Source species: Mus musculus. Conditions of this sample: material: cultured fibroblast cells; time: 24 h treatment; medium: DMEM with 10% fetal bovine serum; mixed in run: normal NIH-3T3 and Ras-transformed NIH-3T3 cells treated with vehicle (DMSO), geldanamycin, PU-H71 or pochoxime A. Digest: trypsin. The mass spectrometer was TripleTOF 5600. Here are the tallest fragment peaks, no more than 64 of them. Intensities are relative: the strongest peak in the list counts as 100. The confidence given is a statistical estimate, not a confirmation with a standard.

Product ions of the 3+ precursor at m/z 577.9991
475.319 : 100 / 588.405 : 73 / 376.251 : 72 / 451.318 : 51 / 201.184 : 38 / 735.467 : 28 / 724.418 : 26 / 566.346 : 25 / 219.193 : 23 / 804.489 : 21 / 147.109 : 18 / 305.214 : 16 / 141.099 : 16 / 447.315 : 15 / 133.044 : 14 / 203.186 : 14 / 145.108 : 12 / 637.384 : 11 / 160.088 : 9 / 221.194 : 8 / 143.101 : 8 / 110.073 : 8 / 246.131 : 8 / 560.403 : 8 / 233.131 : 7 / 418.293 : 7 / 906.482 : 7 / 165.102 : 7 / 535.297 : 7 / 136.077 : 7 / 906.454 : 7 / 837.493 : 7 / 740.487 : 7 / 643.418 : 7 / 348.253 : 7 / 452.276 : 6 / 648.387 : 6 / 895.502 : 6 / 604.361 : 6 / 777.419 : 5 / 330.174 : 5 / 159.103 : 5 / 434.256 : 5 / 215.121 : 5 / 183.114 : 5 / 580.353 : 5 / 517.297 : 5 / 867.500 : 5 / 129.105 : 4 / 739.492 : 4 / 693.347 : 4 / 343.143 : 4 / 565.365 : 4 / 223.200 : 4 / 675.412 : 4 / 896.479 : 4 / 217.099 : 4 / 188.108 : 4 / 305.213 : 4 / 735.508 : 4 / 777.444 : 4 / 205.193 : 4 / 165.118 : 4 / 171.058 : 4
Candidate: (itraq8)-AVIFC(cam)LSADK(itraq8) - confident
Modified residues: an iTRAQ 8-plex tag on the N-terminus, carbamidomethylation on C5 and an iTRAQ 8-plex tag on K10
Chemical formula: C64[13C]14H130N18[15N]2O21S
Precursor error: -5.5 ppm
Matched intensity: 52%
From protein: Destrin (Dstn, Q9R0P5)
Location: 35-44
Assigned peaks: 475.319 b_2+, 588.405 b_3+, 376.251 b_1+, 451.318 y_1+, 735.467 b_4+, 724.418 y_4+, 566.346 y_2+, 133.044 imm. C(cam), 637.384 y_3+, 560.403 a_3+, 837.493 y_5+, 348.253 a_1+, 895.502 b_5+, 305.213 intact tag